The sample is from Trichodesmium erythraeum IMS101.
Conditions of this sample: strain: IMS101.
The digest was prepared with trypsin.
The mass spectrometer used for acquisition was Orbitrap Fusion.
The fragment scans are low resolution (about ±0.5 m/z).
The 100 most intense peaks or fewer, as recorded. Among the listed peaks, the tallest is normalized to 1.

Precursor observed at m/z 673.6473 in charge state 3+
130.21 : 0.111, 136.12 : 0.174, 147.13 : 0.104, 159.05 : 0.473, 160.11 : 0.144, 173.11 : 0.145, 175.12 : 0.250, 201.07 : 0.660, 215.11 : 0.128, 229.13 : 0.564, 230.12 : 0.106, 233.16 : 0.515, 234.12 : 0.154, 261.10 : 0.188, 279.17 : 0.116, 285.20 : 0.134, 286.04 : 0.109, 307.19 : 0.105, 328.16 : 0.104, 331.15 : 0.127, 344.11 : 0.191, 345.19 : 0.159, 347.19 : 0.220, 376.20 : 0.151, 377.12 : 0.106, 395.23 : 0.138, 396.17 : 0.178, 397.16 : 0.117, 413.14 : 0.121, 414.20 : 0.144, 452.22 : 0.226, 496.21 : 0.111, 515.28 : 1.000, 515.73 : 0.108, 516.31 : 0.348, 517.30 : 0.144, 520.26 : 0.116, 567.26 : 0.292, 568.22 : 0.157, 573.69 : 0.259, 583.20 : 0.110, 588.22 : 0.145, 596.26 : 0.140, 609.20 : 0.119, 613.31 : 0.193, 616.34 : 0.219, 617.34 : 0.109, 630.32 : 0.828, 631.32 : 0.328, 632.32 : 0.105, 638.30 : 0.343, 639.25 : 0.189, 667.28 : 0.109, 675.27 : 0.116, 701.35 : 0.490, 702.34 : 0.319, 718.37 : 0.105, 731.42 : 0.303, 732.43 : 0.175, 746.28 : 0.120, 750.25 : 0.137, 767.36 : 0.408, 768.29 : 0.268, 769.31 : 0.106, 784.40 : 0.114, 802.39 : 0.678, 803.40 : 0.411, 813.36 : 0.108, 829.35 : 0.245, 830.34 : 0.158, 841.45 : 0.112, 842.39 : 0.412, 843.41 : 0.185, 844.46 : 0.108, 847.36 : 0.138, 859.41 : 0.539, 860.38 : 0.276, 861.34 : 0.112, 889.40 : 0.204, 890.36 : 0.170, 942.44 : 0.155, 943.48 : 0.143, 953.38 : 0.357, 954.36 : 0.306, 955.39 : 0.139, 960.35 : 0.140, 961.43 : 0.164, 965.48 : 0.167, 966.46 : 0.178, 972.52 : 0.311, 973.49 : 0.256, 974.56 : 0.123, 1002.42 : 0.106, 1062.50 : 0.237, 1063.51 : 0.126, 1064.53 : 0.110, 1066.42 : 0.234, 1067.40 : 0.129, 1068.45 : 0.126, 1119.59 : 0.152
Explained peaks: 175.12 (y1 +R), 395.23 (y3 +GY), 496.21 (y4 +T), 567.26 (y5 +A), 638.30 (y6 +A), 767.36 (y7 +E), 841.45 (b14^2), 953.38 (y8 or b7), 1066.42 (b8 or y9), 136.12 (immonium Y), 159.05 (immonium W), 639.25 (y6 13C)
Sequences that fit:
* EREM(ox)IYDLWEAATGYR, 0.99
Precursor mass error: -0.2 ppm
Share of listed intensity explained: 14%
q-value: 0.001
Source protein: NAD(P)H-quinone oxidoreductase subunit H (ndhH, Q10VG2)
Organism: Trichodesmium erythraeum
Stretches of unproven order: E1-W9